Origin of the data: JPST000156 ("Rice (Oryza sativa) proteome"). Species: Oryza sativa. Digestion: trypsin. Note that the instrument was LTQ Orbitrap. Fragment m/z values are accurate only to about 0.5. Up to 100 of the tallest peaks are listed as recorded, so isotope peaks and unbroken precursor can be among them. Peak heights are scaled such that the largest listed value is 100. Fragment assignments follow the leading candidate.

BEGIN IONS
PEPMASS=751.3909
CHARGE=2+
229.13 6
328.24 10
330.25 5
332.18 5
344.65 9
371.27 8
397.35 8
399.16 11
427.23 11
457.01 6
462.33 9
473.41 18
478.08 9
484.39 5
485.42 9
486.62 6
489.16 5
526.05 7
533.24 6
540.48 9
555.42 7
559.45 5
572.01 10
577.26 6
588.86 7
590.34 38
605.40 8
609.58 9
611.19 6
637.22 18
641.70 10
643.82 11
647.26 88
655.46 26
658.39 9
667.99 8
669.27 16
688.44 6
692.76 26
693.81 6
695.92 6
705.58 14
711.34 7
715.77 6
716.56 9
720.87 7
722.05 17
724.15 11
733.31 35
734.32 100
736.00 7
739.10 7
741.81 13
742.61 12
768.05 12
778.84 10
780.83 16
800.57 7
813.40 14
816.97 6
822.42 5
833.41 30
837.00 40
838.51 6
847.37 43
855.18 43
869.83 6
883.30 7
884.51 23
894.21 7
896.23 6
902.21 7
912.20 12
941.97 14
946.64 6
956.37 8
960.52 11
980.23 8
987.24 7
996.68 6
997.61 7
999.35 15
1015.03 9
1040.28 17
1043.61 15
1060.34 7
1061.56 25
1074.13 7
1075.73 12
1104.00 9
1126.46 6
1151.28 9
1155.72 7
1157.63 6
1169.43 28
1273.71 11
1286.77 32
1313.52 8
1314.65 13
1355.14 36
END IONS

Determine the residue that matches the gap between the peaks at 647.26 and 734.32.
The residue matching the gap of 87.06 is serine (S), residue mass 87.03.

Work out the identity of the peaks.
y4 462.33; y5 +A 533.24; y6 +G 590.34; y7 +G 647.26; y8 +S 734.32; y9 +L 847.37; y10 +L 960.52; y11 +D 1075.73; y13 +VV 1273.71; b2 +VE 229.13; b3 +V 328.24; b4 +V 427.23; b6 +DL 655.46; b8 +LS 855.18; b12 1169.43; y12-NH3 1157.63; a4 399.16; b6-H2O or y13++ 637.22

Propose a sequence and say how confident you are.
* VEVVDLLSGGAEGEK, confident

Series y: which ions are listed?
y4, y5, y6, y7, y8, y9, y10, y11 and y13.

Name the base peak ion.
At m/z 734.32: y8, corresponding to the last 8 residues (SGGAEGEK), charge 1+.

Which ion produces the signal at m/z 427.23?
The ion observed at m/z 427.23 is b4. It represents the first 4 residues (VEVV), charge 1+.

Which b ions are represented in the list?
b2, b3, b4, b6, b8 and b12.